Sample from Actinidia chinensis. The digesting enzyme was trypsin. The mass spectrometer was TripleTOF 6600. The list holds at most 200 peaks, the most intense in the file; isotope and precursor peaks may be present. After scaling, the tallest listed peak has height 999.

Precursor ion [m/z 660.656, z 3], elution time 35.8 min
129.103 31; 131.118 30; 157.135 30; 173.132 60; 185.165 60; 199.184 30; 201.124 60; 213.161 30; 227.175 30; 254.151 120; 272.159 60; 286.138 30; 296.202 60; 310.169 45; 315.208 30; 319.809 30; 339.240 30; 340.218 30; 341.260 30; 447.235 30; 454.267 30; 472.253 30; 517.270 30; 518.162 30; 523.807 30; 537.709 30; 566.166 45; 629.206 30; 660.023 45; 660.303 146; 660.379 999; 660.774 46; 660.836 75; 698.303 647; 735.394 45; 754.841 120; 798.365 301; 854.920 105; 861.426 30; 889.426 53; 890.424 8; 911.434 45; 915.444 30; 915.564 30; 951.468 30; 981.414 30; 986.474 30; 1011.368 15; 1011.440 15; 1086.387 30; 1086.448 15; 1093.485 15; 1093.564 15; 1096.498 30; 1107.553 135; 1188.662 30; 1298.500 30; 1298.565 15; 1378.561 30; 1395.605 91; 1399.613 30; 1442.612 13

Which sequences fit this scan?
ASLISLPSDDNC[Carbamidomethyl]FLHYK
Confidence: 99%
Alternatives: n/a

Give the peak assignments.
y1-H2O: 129.103
internal SL: 201.124
internal LI: 227.175
b3-H2O: 254.151
b3: 272.159
y3: 447.235
b5-H2O: 454.267
y11++: 698.303
y12++: 754.841
y13++: 798.365
y14++: 854.920
y15++: 911.434
y8: 1096.498
y10: 1298.565
y11-NH3: 1378.561
y11: 1395.605